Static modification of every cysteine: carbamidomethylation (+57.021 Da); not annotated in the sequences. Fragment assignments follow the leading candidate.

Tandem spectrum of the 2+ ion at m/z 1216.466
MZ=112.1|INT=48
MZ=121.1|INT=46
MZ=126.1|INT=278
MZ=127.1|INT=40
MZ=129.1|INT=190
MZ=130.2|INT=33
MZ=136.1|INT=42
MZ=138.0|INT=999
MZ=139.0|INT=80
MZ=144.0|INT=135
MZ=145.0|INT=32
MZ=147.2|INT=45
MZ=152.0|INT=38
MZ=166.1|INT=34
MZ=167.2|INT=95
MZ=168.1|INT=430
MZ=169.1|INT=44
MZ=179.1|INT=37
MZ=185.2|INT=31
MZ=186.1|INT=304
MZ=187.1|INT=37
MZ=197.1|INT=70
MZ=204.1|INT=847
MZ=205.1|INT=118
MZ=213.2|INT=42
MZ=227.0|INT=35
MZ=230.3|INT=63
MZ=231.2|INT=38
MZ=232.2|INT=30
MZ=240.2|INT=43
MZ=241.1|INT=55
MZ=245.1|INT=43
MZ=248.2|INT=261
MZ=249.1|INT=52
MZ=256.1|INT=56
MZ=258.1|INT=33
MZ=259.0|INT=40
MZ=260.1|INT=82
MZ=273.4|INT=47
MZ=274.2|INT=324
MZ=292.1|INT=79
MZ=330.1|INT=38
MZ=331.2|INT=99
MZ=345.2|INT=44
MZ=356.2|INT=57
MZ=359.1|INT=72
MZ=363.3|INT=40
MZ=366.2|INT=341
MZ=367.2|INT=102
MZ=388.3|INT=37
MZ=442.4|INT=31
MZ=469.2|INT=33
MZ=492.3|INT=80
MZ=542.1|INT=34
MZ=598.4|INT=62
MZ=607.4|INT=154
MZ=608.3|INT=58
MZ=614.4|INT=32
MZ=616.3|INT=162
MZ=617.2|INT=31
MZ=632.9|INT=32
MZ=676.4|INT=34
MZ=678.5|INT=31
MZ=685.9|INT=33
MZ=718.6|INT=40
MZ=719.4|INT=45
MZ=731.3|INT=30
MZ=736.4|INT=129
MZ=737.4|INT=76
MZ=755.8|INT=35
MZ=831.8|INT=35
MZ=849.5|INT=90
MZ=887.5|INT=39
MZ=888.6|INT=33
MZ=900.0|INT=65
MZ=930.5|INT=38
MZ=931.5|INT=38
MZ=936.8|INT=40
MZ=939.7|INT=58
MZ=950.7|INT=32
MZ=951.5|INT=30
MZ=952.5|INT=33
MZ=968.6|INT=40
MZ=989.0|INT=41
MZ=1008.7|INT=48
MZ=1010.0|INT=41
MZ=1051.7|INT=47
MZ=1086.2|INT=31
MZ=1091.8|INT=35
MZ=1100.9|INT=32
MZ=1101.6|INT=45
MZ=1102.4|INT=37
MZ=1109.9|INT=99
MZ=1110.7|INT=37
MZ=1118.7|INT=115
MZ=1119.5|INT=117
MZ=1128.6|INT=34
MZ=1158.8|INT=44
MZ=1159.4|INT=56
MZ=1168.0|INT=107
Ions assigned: none made
Candidate: not identified
Measured neutral mass: 2430.917 Da

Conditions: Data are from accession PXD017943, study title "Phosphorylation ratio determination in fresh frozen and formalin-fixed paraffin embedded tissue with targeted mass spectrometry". The biological source of the sample is Homo sapiens. Experimental condition: material: fresh frozen brain tissue; clinical group: normal brain. The data come from Orbitrap Fusion Lumos. MS2 resolution: low (0.5 m/z tolerance).